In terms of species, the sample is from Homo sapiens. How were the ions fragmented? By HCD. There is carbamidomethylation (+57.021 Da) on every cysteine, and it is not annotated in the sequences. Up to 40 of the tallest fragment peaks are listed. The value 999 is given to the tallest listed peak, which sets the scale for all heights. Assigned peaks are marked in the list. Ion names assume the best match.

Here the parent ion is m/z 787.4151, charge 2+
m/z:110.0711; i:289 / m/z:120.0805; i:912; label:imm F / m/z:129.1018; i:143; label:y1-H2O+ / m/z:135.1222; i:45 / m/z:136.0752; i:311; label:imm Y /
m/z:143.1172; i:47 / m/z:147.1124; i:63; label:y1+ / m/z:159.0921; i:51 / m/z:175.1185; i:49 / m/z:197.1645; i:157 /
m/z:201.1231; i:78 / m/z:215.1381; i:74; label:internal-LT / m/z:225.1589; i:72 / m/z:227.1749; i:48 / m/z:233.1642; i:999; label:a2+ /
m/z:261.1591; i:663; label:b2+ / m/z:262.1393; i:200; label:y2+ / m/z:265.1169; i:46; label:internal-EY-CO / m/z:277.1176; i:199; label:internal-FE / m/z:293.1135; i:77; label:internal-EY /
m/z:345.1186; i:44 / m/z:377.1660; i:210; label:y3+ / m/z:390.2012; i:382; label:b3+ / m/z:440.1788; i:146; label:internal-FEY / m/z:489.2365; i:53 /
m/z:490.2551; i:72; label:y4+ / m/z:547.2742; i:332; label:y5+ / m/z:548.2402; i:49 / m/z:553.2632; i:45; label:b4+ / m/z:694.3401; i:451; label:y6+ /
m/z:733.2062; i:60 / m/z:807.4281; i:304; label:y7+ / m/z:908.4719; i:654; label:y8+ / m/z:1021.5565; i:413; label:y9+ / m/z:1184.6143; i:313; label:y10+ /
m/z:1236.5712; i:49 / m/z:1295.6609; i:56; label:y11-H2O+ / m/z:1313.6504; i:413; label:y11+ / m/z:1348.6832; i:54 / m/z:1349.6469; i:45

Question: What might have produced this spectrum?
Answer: LFEYLTLFGIDDK (confidence 99%)

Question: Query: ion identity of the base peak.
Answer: The ion a2+ gives the peak at m/z 233.1642; it corresponds to the first 2 residues (LF), charge 1+, minus CO.

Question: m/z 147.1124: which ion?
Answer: Ion y1+ is the peak at m/z 147.1124: the last residue (K), charge 1+.

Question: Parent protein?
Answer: Histidine--tRNA ligase, cytoplasmic (HARS1, P12081), residues 305 to 317.

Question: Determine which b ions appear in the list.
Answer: b2, b3 and b4.